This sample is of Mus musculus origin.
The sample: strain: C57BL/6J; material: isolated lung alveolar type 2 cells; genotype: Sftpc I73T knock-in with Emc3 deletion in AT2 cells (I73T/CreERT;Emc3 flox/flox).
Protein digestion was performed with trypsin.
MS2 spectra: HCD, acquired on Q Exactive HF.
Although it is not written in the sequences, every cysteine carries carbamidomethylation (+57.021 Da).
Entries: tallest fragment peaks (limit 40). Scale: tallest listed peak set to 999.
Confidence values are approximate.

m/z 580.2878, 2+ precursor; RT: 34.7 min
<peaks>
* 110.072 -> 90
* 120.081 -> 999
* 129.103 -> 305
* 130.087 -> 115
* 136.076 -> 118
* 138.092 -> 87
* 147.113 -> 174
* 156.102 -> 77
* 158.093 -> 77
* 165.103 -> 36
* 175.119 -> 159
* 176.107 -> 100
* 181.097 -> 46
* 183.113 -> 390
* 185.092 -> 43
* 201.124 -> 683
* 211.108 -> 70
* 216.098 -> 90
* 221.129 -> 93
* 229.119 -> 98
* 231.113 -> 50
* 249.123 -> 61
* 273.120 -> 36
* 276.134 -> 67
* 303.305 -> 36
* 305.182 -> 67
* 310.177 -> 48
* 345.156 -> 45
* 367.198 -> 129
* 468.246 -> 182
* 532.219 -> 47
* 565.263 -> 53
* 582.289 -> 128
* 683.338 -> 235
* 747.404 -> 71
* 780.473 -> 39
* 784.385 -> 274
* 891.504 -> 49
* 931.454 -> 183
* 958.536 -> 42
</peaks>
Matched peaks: immonium F = 120.081, y(1)-H2O = 129.103, y(1)-NH3 = 130.087, immonium Y = 136.076, y(1) = 147.113, a(2) = 201.124, b(2)-H2O = 211.108, TN internal = 216.098, FT-CO internal = 221.129, b(2) = 229.119, FT-H2O internal = 231.113, FT internal = 249.123, NTG internal = 273.120, y(2) = 310.177, y(3) = 367.198, y(4) = 468.246, y(5)-NH3 = 565.263, y(5) = 582.289, y(6) = 683.338, y(7) = 784.385, y(8) = 931.454
Candidate: EVFTTNTGYK, probability 99%
Mass error: +4.6 ppm
Source protein: Intraflagellar transport protein 52 homolog (Ift52, Q62559)
Protein positions: 17-26
Taxon: Mus musculus
Residues whose order the peaks leave open: E1-V2